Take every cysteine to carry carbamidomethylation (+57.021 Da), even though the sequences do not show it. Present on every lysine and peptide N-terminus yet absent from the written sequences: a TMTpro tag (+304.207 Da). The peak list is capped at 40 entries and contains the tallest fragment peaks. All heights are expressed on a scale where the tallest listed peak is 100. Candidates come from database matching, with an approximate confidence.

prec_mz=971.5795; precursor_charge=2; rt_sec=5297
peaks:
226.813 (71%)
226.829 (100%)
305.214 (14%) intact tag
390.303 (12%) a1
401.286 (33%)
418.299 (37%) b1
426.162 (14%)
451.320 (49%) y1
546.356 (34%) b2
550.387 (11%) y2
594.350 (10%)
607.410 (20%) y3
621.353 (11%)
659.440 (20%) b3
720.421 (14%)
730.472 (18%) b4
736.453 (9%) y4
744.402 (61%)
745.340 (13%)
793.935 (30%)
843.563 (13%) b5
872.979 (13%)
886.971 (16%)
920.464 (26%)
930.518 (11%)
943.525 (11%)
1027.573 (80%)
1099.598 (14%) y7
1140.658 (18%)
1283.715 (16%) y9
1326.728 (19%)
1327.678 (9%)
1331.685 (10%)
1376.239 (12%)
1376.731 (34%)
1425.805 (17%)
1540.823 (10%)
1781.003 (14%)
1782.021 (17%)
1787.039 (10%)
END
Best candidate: IQIALESFEGVK (99%)
Chemical formula: C77[13C]14H150N16[15N]4O25
Precursor mass error: +0.6 ppm
Share of listed intensity explained: 28%
Cleavages seen: 9 of 11
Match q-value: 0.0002
Protein match: Mpl protein (mpl, Q6MLQ5)
Residues: 293-304
Order not shown by the fragments: E6-F8

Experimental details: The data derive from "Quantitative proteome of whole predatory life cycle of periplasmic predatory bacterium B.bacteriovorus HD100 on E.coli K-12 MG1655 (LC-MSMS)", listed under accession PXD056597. Origin (species): Bdellovibrio bacteriovorus HD100. Sample details: strain: HD100 and K-12 MG1655; material: cell pellet; genotype: wild type; medium: Ca/HEPES buffer. Protein cleavage by trypsin. Instrument | Orbitrap Fusion Lumos.